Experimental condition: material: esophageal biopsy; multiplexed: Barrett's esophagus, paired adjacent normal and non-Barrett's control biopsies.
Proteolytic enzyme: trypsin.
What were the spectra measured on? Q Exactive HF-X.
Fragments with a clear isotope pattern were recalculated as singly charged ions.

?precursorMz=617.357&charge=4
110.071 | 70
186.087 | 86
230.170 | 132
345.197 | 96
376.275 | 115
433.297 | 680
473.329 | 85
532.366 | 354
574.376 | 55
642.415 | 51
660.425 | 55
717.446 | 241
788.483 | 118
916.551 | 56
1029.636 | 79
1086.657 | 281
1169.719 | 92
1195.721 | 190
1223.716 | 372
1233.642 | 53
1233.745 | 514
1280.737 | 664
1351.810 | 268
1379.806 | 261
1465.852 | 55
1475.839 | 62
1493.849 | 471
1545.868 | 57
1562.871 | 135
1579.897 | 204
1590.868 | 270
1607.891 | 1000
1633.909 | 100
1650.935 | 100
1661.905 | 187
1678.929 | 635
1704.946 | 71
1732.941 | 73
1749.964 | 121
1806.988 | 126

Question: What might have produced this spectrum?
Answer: (tmt)-EAEK(tmt)LGHGVNNAAGQVGK(tmt), probability 99%

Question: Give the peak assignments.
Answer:
110.071,imm. H
186.087,int. NA
230.170,tag ion
376.275,y1
433.297,y2
532.366,y3
642.415,y4-H2O
660.425,y4
717.446,y5
788.483,y6
916.551,b4
1029.636,b5
1086.657,b6
1195.721,a7
1223.716,b7
1280.737,b8
1351.810,a9
1379.806,b9
1465.852,a10
1475.839,b10-H2O
1493.849,b10
1579.897,a11
1590.868,b11-NH3
1607.891,b11
1650.935,a12
1661.905,b12-NH3
1678.929,b12
1732.941,b13-NH3
1749.964,b13
1806.988,b14

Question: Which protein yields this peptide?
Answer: Suprabasin (SBSN, Q6UWP8), residues 111 to 128.

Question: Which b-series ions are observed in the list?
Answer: b4, b5, b6, b7, b8, b9, b10, b11, b12, b13 and b14.

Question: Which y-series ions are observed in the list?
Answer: y1, y2, y3, y4, y5 and y6.

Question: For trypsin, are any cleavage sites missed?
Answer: The missed-cleavage count is 1, with no cut after K4.